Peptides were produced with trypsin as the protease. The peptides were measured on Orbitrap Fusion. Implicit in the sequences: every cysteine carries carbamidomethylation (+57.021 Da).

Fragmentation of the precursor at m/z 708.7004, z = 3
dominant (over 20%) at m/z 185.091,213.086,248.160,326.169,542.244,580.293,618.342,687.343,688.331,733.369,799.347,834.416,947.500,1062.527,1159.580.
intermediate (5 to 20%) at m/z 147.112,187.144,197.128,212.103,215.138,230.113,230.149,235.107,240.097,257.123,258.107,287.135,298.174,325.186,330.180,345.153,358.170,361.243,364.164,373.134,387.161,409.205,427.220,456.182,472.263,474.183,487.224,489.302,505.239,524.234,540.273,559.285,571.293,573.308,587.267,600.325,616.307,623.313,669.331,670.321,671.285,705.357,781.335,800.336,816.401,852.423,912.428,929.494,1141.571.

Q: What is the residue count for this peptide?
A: Residue count: 19.

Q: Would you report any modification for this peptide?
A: No, nothing to report.

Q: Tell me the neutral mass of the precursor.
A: Neutral mass: 2123.079 Da; formula: (m/z − 1.00728) × 3.

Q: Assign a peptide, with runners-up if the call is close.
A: LTQGAFSFLPDLTDEQITK
Chance of being right: 99%

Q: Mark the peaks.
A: 147.112 -> y1 +K, 248.160 -> y2 +T, 361.243 -> y3 +I, 489.302 -> y4 +Q, 618.342 -> y5 +E, 733.369 -> y6 +D, 834.416 -> y7 +T, 947.500 -> y8 +L, 1062.527 -> y9 +D, 1159.580 -> y10 +P, 580.293 -> y10++, 215.138 -> b2 +LT, 705.357 -> b7, 852.423 -> b8 +F, 230.149 -> y2-H2O, 816.401 -> y7-H2O, 929.494 -> y8-H2O, 1141.571 -> y10-H2O, 571.293 -> y10-H2O++, 197.128 -> b2-H2O, 325.186 -> b3-H2O, 326.169 -> b3-NH3, 687.343 -> b7-H2O, 688.331 -> b7-NH3, 187.144 -> a2, 185.091 -> PD-CO internal, 212.103 -> TQ-H2O internal, 213.086 -> PD internal, 230.113 -> TQ internal, 235.107 -> FS internal, 240.097 -> EQ-H2O internal, 257.123 -> QGA internal, 258.107 -> EQ internal, 287.135 -> TQG internal, 358.170 -> TQGA internal, 373.134 -> DEQ internal, 427.220 -> PDLT internal, 474.183 -> TDEQ internal, 542.244 -> PDLTD internal, 671.285 -> PDLTDE internal

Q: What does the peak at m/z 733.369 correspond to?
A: m/z 733.369 represents y6, namely the last 6 residues (DEQITK), charge 1+.

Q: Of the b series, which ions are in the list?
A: b2, b7 and b8.

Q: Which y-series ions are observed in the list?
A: y1, y2, y3, y4, y5, y6, y7, y8, y9 and y10.

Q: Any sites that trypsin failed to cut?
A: No missed cleavages.